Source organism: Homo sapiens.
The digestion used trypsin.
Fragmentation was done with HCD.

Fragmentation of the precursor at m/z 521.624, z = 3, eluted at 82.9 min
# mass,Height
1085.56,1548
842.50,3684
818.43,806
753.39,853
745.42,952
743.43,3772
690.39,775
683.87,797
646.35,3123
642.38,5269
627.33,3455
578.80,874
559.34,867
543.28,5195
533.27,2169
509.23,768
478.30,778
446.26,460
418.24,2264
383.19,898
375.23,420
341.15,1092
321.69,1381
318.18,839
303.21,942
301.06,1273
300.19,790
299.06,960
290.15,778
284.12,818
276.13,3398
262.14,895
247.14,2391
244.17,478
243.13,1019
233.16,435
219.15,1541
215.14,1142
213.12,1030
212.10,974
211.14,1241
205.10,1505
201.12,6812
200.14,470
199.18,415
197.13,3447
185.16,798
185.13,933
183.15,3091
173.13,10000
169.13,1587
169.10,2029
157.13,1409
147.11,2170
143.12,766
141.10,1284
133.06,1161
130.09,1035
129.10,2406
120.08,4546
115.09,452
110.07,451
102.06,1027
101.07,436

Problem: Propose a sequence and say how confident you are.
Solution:
- VPIPAPNEVLN[+0.9840]DRK (99%)

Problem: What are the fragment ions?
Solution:
543.28 y9²⁺
627.33 y11²⁺
197.13 b2
646.35 y5
129.10 y1-H2O
418.24 y3
147.11 y1
533.27 y4
169.13 a2
1085.56 y9
341.15 int(PNE)
130.09 y1-NH3
102.06 imm E
745.42 y6
303.21 y2
578.80 y10²⁺
818.43 b8
683.87 y12²⁺
478.30 b5
509.23 int(PAPNE)

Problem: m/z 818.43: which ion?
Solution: Peak m/z 818.43 -> b8: the first 8 residues (VPIPAPNE), charge 1+.

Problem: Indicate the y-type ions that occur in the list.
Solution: y1, y2, y3, y4, y5, y6, y9, y10, y11 and y12.

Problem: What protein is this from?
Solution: pre-mRNA 3' end processing protein WDR33 (WDR33, Q9C0J8), residues 513 to 526.

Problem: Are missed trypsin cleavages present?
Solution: 1; cleavage was missed after R13.